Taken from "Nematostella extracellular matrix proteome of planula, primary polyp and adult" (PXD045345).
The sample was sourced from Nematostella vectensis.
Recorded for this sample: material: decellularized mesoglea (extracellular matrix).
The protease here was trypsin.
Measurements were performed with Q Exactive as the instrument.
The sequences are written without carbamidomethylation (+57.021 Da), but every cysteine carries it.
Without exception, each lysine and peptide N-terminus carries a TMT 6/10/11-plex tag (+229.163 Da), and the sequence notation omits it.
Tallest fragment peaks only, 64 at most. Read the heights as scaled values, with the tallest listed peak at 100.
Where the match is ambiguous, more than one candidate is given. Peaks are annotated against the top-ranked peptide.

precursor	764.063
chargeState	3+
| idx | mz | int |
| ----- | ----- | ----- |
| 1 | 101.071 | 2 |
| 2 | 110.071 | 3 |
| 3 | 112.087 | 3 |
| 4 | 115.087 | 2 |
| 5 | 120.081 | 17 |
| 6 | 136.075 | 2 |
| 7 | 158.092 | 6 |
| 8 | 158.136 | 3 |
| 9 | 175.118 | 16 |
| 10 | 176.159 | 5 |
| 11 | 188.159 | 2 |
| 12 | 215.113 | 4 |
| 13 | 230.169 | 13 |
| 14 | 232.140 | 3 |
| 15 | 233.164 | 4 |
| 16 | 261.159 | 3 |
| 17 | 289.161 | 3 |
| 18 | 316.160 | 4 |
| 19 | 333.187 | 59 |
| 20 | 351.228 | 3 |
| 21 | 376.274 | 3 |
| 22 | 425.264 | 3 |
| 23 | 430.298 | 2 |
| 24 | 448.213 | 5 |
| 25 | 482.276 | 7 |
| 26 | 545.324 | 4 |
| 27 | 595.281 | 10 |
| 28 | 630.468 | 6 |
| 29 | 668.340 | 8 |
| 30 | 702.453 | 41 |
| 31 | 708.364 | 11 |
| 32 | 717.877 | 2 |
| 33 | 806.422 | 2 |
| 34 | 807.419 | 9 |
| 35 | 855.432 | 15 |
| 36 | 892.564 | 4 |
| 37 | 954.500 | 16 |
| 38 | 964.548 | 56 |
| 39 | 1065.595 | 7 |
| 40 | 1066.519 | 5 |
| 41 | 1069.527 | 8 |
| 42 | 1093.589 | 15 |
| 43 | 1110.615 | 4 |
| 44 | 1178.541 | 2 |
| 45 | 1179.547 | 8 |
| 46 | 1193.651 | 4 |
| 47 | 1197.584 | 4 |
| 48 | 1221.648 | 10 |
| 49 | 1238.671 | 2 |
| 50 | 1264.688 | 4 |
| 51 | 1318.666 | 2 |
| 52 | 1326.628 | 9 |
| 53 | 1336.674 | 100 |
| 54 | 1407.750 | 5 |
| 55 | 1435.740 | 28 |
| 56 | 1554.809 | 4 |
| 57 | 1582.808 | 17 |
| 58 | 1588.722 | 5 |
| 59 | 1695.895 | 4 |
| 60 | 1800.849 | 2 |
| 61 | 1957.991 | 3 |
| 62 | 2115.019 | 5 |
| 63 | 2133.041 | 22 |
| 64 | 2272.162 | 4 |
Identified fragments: 1336.674: b7 | 333.187: y3 | 964.548: b4 | 702.453: b2 | 1435.740: b8 | 1582.808: b9 | 120.081: Imm-F | 954.500: y8 | 175.118: y1 | 855.432: y7 | 1093.589: b5 | 230.169: whole tag | 708.364: y6 | 595.281: y5 | 1221.648: b6 | 1326.628: y11 | 1069.527: y9 | 1065.595: a5 | 158.092: y1-NH3 | 448.213: y4 | 1407.750: a8 | 1588.722: y13 | 1554.809: a9 | 233.164: FL-CO internal | 316.160: y3-NH3 | 1695.895: b10 | 1193.651: a6 | 215.113: y2-NH3 | 1197.584: y10 | 112.087: Imm-R-NH3 | 232.140: y2 | 1957.991: b12 | 261.159: FL internal | 425.264: b3(2+) | 1318.666: b7-H2O | 101.071: Imm-Q
Match: KDFDEQDVFLFDTGR (99%)
Calculated monoisotopic mass: 2289.1683 Da
Backbone bonds with an ion: 13 of 14
From protein: Gelsolin-like domain-containing protein (NEMVEDRAFT_v1g158484, A7RGV0)
Location: 303-317
Protein's organism: Nematostella vectensis
Precursor neutral mass: 2289.167 Da
Residues the ladder does not order: K1-D2